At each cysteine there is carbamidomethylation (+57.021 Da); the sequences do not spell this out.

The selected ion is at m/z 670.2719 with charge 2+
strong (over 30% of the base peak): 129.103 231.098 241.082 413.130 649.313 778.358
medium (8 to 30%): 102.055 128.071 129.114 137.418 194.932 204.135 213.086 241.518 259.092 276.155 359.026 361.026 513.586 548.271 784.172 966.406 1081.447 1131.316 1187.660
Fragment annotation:
* 204.135 = y(2)
* 548.271 = y(5)
* 649.313 = y(6)
* 778.358 = y(7)
* 966.406 = y(9)
* 1081.447 = y(10)
* 259.092 = b(2)
* 129.103 = y(1)-H2O
* 241.082 = b(2)-H2O
* 413.130 = b(4)-H2O
* 102.055 = a(1)
* 231.098 = a(2)
Proposed sequence: EEN(deam)GMETTENGK
Assignment confidence: near certain, 99%
Formula: C51H82N14O26S | Calculated mass: 1338.5245 Da | Precursor error: +3.5 ppm | Intensity explained: 70% | From protein: Integrator complex subunit 13 (INTS13, Q9NVM9) | Position in protein: 691-702 | Order taken from the database: G4-M5, T8-N10, G11-K12

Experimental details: Sample: Homo sapiens. The sample: material: colorectal tissue, microdissected cells (FFPE); clinical group: adenoma. The digesting enzyme was trypsin. Note that fragmentation was by HCD.